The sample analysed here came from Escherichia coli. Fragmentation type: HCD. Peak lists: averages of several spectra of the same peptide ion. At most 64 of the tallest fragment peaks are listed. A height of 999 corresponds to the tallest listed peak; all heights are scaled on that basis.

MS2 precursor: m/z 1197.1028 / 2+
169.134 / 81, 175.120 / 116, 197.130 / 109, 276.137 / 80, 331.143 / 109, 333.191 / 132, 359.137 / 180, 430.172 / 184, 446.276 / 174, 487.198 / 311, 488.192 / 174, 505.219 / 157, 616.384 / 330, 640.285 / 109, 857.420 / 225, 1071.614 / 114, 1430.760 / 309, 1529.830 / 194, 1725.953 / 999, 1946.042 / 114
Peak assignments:
ion	m/z
y1+ +R	175.12
y3+ +TG	333.19
y4+ +I	446.28
y6+ +GI	616.38
y13+	1430.76
y14+ +V	1529.83
y16+ +PV	1725.95
y18+ +GY	1946.04
b3-H2O+	359.14
b4-H2O+	430.17
b5-H2O+	487.20
int PV-CO	169.13
int PV	197.13
int GFA	276.14
Top hit: [Carboxymethyl]-NGFAGYPVVTEENELVGIITGR - 0.90
Mods: carboxymethylation on the N-terminus
Monoisotopic mass: 2392.1911 Da
Matched intensity: 79%
Bond coverage: 8 of 21
From protein: Inosine-5'-monophosphate dehydrogenase (guaB, P0ADG7)
Location: 116-137
Residues whose order the peaks leave open: N1-A4, G5-Y6, P7-V8, T10-V16, G17-I18, T20-G21